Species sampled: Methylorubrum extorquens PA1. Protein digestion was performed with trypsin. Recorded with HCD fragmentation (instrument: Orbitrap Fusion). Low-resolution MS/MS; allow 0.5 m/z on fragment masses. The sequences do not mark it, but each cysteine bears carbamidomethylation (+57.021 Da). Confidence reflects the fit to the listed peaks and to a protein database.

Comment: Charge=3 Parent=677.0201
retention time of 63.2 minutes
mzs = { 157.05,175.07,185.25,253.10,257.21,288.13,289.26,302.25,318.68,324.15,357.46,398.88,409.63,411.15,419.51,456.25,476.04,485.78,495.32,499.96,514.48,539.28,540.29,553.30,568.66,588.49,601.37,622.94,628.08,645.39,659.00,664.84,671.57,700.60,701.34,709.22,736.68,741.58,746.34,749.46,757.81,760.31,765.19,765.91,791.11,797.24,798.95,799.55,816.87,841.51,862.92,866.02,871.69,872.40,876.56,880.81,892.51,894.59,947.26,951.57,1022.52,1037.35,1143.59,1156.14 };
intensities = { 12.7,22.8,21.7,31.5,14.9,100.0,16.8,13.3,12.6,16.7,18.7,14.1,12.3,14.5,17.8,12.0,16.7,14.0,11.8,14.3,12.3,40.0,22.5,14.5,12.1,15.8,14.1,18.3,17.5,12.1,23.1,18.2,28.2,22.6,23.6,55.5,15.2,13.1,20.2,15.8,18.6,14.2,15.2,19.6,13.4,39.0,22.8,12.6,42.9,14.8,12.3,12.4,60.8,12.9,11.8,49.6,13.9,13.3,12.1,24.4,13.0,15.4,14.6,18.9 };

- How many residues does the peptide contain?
  The peptide is 20 residues long.

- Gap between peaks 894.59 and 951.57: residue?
  It works out to 56.98, which fits glycine (G) (residue mass 57.02).

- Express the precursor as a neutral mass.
  Computed: 2028.038 Da. Method: (m/z − 1.00728) × 3.

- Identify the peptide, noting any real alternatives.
  HDASGAPLLTDGGHAILDLR 99%

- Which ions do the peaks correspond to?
  y(1) 175.07
b(2) 253.10
y(2) 288.13
b(7)^2+ 318.68
b(3) 324.15
b(4) 411.15
y(7)^2+ 419.51
b(6) 539.28
b(12)^2+ 568.66
y(6) 700.60
y(14)^2+ 746.34
b(8) 749.46
b(18)^2+ 871.69
y(8)-H2O 876.56
y(8) 894.59
y(9) 951.57

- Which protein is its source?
  Ribose-5-phosphate isomerase A (rpiA, A9W537), residues 166 to 185.